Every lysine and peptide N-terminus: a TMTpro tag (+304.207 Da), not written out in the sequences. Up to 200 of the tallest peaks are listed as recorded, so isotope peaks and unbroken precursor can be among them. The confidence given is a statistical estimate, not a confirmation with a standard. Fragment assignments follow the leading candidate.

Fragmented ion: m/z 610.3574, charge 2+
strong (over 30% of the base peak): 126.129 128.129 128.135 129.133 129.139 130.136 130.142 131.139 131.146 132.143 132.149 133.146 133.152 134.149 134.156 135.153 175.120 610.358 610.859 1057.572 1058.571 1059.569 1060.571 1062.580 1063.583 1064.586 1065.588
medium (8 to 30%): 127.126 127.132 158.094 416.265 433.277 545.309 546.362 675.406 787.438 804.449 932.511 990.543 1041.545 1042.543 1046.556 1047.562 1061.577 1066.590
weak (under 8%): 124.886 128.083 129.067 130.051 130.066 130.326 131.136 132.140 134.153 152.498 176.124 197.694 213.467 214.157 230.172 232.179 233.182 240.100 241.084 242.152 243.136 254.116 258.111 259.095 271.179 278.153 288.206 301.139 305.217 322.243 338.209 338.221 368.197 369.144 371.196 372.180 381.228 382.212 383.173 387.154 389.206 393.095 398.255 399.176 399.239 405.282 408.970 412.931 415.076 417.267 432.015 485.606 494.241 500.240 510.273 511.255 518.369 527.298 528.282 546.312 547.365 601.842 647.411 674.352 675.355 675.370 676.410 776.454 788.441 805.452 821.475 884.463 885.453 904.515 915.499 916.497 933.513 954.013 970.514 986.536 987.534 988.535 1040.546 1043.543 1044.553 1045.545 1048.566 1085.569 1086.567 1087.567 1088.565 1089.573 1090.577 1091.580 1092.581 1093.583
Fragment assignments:
y1 175.120
y2 288.206
y3 416.265
y4 545.309
y5 674.352
y6 787.438
b1 433.277
b2 546.362
b3 675.406
b4 804.449
b5 932.511
y1-NH3 158.094
y2-NH3 271.179
y3-H2O 398.255
y3-NH3 399.239
y4-H2O 527.298
y4-NH3 528.282
a1 405.282
a2 518.369
a3 647.411
a4 776.454
a5 904.515
precursor-NH3^2 601.842
precursor^2 610.358
internal EEQ-H2O 369.144
internal EQL 371.196
internal LEE 372.180
internal EEQ 387.154
internal LEEQ 500.240
whole tag 305.217
reporter ion 126.129
reporter ion 127.126
reporter ion 127.132
reporter ion 128.129
reporter ion 128.135
reporter ion 129.133
reporter ion 129.139
reporter ion 130.136
reporter ion 130.142
reporter ion 131.136
reporter ion 131.139
reporter ion 131.146
reporter ion 132.140
reporter ion 132.143
reporter ion 132.149
reporter ion 133.146
reporter ion 133.152
reporter ion 134.149
reporter ion 134.153
reporter ion 134.156
reporter ion 135.153
y1 isotope 176.124
y3 isotope 417.267
y4 isotope 546.312
b2 isotope 547.365
precursor^2 isotope 610.859
y5 isotope 675.355
b3 isotope 676.410
y6 isotope 788.441
b4 isotope 805.452
b5 isotope 933.513
Putative peptide: QLEEQLR - firm
Mods: only the fixed ones
Formula: C46[13C]7H91N13[15N]2O17
Monoisotopic mass: 1218.6893 Da
Precursor error: +9.0 ppm
Neutral mass: 1218.700 Da
Order not fixed by the main ion series: none

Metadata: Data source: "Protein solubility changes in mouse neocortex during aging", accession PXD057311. The sample is from Mus musculus. Sample details: run type: fraction series; material: neocortex; fraction: basic pH fraction 42. Digestion protease: trypsin. How were the spectra acquired? On Orbitrap Exploris 480, using HCD.